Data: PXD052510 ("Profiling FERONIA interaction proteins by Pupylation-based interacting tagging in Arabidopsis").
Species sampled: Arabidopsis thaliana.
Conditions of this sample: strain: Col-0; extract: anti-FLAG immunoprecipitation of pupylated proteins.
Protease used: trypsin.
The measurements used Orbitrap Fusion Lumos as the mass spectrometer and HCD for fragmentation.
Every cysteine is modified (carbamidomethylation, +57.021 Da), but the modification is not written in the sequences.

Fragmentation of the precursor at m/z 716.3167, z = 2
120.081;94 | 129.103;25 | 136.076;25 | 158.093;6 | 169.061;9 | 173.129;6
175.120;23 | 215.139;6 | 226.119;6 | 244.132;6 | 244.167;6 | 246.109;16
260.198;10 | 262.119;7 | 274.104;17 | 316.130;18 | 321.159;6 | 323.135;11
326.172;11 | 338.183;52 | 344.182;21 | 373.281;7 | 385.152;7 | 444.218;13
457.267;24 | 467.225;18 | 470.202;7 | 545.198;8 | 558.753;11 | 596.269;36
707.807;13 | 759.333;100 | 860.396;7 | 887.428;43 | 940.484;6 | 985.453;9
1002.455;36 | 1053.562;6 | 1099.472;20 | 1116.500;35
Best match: AN(-17.03)FNDKYEEYR - more likely than not, 70%
Peaks accounted for: imm(F) at 120.081, imm(Y) at 136.076, y(1)-17 at 158.093, b(2) at 169.061, y(1) at 175.120, int(FN) at 262.119, b(3) at 316.130, y(2)-17 at 321.159, y(2) at 338.183, y(6)^2+ at 444.218, y(3) at 467.225, b(5) at 545.198, y(8)^2+ at 558.753, y(4) at 596.269, precursor-17^2+ at 707.807, y(5) at 759.333, y(6) at 887.428, y(7) at 1002.455, y(8)-17 at 1099.472, y(8) at 1116.500